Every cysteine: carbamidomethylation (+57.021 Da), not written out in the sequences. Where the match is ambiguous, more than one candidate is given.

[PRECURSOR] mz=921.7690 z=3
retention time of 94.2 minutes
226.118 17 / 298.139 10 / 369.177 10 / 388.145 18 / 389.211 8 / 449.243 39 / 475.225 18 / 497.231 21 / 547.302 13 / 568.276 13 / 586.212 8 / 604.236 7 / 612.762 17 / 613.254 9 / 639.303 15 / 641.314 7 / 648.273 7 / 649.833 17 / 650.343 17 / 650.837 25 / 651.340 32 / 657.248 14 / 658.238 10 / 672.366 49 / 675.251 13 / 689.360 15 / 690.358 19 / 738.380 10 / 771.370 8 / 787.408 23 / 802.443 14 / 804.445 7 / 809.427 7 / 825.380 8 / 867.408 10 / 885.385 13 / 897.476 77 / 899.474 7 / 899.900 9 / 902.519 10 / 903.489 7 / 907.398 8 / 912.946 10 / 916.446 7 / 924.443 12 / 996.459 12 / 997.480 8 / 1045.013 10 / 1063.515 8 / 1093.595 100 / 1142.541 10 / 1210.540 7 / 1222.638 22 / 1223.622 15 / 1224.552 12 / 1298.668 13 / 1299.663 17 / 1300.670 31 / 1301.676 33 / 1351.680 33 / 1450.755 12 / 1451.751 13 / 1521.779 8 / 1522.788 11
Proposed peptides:
#1 [Acetyl]-SSNGTDAPAEAQAAVEEPVPQPSVVDR | 90%
Mods: acetylation on the N-terminus | Elemental formula: C115H183N33O46 | Calculated mass: 2762.2995 Da | Precursor error: -5.2 ppm | Matched intensity: 46% | Observed mass: 2762.285 Da | Residues whose order the peaks leave open: S1-G4, T5-A7, P8-A13, P18-V19, P20-Q21, P22-V24, V25-R27
Fragment ions: {"1093.60": "y10", "897.48": "y8", "672.37": "y6", "449.24": "y8²⁺", "1351.68": "y12", "1222.64": "y11", "497.23": "int PAEAQ", "388.15": "b4", "226.12": "int PQ", "657.25": "b7-H2O", "675.25": "b7", "1451.75": "y13 isotope", "547.30": "y10²⁺", "1450.76": "y13", "1522.79": "y14 isotope", "369.18": "int APAE", "298.14": "int PAE", "1521.78": "y14", "389.21": "y3", "586.21": "b6-H2O"}

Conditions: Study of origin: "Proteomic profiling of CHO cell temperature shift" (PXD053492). The sample was prepared from Cricetulus griseus. Conditions of this sample: strain: CHO-K1 (monoclonal antibody producing); material: cells; medium: SFM-II; treatment: 37 °C (no shift). The proteins had been digested by trypsin. The fragmentation method was HCD, and the measurements were made on Orbitrap Eclipse.